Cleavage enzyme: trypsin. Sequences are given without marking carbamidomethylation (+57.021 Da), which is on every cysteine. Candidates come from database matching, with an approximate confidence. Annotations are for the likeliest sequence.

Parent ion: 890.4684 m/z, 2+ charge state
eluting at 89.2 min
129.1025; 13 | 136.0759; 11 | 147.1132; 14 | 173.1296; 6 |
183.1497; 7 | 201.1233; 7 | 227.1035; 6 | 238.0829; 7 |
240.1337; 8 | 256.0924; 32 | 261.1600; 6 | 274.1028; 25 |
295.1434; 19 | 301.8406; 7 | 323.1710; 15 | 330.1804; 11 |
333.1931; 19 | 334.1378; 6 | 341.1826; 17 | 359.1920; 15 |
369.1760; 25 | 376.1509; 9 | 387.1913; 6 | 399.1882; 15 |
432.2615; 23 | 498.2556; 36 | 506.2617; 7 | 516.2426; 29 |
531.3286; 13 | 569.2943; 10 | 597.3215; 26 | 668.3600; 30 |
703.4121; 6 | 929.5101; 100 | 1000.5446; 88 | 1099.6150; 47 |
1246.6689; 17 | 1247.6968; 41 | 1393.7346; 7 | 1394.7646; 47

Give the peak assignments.
y1: 147.1132
y2: 333.1931
y3: 432.2615
y4: 531.3286
y6: 703.4121
y8: 929.5101
y9: 1000.5446
y10: 1099.6150
y11: 1246.6689
y12: 1393.7346
b3: 274.1028
b4: 387.1913
y1-H2O: 129.1025
b3-H2O: 256.0924
b4-H2O: 369.1760
b5-H2O: 516.2426
a4: 359.1920
internal SI-CO: 173.1296
internal SI: 201.1233
internal PE: 227.1035
internal IF: 261.1600
internal FF: 295.1434
internal APET: 399.1882
internal PETAV: 498.2556
internal PETAVV: 597.3215

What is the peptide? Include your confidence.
{"EGSIFFVAPETAVVWK": "near certain, 99%"}

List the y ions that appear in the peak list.
y1, y2, y3, y4, y6, y8, y9, y10, y11 and y12.

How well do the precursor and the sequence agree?
Error in ppm: -1.2 (calculated m/z 890.4694).

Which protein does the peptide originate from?
Mannose-6-phosphate isomerase (SMACR_09165, A0A8S8ZWY9), residues 382 to 397.